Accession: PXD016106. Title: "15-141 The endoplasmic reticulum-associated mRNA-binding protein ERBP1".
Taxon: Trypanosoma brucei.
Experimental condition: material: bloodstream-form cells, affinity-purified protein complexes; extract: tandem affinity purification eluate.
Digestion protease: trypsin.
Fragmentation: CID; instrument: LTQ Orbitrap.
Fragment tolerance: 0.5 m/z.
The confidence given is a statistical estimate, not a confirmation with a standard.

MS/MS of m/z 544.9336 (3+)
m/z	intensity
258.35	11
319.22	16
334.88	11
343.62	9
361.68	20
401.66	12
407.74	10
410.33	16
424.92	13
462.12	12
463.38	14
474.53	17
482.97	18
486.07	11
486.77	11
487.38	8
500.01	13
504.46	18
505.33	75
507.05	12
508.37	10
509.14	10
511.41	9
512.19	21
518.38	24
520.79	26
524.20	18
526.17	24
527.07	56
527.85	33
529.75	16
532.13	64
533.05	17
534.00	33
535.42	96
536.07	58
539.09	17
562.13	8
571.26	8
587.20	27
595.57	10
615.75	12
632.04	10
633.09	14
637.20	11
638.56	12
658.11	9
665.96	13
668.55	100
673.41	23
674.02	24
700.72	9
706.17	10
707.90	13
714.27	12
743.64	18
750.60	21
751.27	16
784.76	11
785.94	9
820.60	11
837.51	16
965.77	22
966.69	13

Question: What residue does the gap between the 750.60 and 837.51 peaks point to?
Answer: The match is serine (S): gap 86.91, residue mass 87.03.

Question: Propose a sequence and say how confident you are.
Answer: IRSETYSQPC(+57.02)HVR, probability 90%

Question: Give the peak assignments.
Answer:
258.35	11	?
319.22	16	?
334.88	11	?
343.62	9	?
361.68	20	?
401.66	12	?
407.74	10	?
410.33	16	?
424.92	13	?
462.12	12	?
463.38	14	?
474.53	17	?
482.97	18	?
486.07	11	?
486.77	11	?
487.38	8	?
500.01	13	?
504.46	18	?
505.33	75	?
507.05	12	?
508.37	10	?
509.14	10	?
511.41	9	?
512.19	21	?
518.38	24	?
520.79	26	?
524.20	18	y8++
526.17	24	?
527.07	56	?
527.85	33	?
529.75	16	?
532.13	64	b9++
533.05	17	?
534.00	33	?
535.42	96	?
536.07	58	?
539.09	17	?
562.13	8	?
571.26	8	y4+
587.20	27	?
595.57	10	?
615.75	12	?
632.04	10	?
633.09	14	?
637.20	11	?
638.56	12	?
658.11	9	?
665.96	13	?
668.55	100	y5+
673.41	23	?
674.02	24	?
700.72	9	?
706.17	10	?
707.90	13	?
714.27	12	?
743.64	18	?
750.60	21	b6+
751.27	16	?
784.76	11	?
785.94	9	?
820.60	11	?
837.51	16	b7+
965.77	22	b8+
966.69	13	b8+ iso1

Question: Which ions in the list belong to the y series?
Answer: y4, y5 and y8.